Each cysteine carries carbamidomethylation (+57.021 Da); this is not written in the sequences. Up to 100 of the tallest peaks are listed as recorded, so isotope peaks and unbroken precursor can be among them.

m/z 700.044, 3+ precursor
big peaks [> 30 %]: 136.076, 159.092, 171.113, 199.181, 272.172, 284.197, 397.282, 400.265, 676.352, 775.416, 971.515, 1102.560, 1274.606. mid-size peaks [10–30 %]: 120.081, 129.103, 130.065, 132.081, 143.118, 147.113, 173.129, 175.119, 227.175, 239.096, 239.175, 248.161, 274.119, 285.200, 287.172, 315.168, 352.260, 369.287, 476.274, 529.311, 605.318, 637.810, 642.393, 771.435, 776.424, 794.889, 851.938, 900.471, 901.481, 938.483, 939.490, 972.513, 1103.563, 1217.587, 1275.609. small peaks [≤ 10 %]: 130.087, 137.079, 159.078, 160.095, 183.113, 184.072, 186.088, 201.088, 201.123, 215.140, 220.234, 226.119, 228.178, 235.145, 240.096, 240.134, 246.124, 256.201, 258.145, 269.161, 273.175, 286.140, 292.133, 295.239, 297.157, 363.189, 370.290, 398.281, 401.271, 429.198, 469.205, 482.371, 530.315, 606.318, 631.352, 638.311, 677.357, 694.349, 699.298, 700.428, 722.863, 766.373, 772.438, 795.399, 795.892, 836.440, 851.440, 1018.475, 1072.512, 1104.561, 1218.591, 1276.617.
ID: IGIILGSGLGDMAEEIEKPR
P(correct): 99%
Calculated monoisotopic mass: 2097.1140 Da
Bond coverage: 18 of 19
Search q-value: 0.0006
Neutral mass: 2097.110 Da
Order not shown by the fragments: I1-G2
Peak annotations:
* 143.118 = a2
* 171.113 = b2
* 175.119 = y1
* 240.134 = int LGS-H2O
* 256.201 = a3
* 258.145 = int LGS
* 272.172 = y2
* 273.175 = y2 M+1
* 284.197 = b3
* 285.200 = b3 M+1
* 286.140 = int LGD
* 315.168 = int LGSG
* 369.287 = a4
* 370.290 = a4 M+1
* 397.282 = b4
* 398.281 = b4 M+1
* 400.265 = y3
* 401.271 = y3 M+1
* 529.311 = y4
* 530.315 = y4 M+1
* 637.810 = y11++
* 638.311 = y11++ M+1
* 642.393 = y5
* 694.349 = y12++
* 722.863 = y13++
* 766.373 = y14++
* 771.435 = y6
* 772.438 = y6 M+1
* 794.889 = y15++
* 900.471 = y7
* 901.481 = y7 M+1
* 971.515 = y8
* 972.513 = y8 M+1
* 1102.560 = y9
* 1103.563 = y9 M+1
* 1104.561 = y9 M+2
* 1217.587 = y10
* 1218.591 = y10 M+1
* 1274.606 = y11
* 1275.609 = y11 M+1
* 1276.617 = y11 M+2

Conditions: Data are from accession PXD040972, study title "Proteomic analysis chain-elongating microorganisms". Experimental condition: organism: Clostridium kluyveri-dominated enrichment culture; material: cell pellet; medium: mineral medium. Cleaved with trypsin. For these measurements the instrument was Q Exactive and fragmentation was done by HCD.